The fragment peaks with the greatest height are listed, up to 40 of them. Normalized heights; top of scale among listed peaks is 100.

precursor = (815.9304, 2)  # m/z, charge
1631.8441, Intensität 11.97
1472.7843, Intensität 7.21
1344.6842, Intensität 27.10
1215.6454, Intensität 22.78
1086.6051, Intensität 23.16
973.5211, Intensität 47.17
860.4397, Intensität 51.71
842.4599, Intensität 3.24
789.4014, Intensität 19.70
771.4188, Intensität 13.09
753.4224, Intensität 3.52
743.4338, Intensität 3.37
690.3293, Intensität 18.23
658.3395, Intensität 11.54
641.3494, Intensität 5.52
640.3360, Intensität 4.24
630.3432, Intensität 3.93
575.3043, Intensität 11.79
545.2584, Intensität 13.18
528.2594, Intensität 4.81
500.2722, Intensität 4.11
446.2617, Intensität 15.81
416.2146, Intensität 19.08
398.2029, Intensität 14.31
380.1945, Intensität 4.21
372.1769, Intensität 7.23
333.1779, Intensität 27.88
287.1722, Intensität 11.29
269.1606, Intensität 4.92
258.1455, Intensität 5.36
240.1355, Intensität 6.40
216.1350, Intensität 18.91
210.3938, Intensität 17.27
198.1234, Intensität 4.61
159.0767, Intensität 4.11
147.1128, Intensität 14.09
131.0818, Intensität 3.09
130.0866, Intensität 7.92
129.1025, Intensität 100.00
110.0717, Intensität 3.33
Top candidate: ASKEELLAVDEIGEK
Conf.: 0.99
Modifications: none; Theoretical neutral mass: 1629.8461 Da; Mass error: +0.1 ppm; Intensity explained: 91%; Bonds covered: 12 of 14; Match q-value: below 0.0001; Protein's organism: Bacillus subtilis; Measured neutral mass: 1629.846 Da
Explained peaks:
* 129.1025 = y1-H2O
* 860.4397 = y8
* 973.5211 = y9
* 333.1779 = y3
* 1344.6842 = y12
* 1086.6051 = y10
* 1215.6454 = y11
* 789.4014 = y7
* 416.2146 = b4
* 216.1350 = int(SK)
* 690.3293 = y6
* 446.2617 = y4
* 398.2029 = b4-H2O
* 147.1128 = y1
* 545.2584 = b5
* 771.4188 = b7
* 575.3043 = y5
* 658.3395 = b6
* 287.1722 = b3
* 130.0866 = y1-NH3
* 372.1769 = int(EEL)
* 1472.7843 = y13
* 258.1455 = y2-H2O
* 269.1606 = b3-H2O
* 198.1234 = int(SK-H2O)
* 640.3360 = b6-H2O
* 159.0767 = b2
* 500.2722 = int(KEEL)
* 630.3432 = a6
* 753.4224 = b7-H2O
* 743.4338 = a7
* 842.4599 = b8
* 131.0818 = a2

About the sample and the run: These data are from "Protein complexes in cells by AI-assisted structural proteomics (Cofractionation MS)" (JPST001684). The biological source of the sample is Bacillus subtilis subsp. subtilis str. 168. The study maps protein–protein interactions in Bacillus subtilis by combining in-cell crosslinking MS, co-fractionation MS and AlphaFold-Multimer structure prediction. In this co-fractionation dataset, lysates of cells crosslinked in vivo with DSSO and of untreated cells (three replicates each) were separated by size exclusion chromatography and fractions analysed by label-free LC-MS/MS to compare co-elution profiles. The protease here was trypsin. Data acquired on Q Exactive.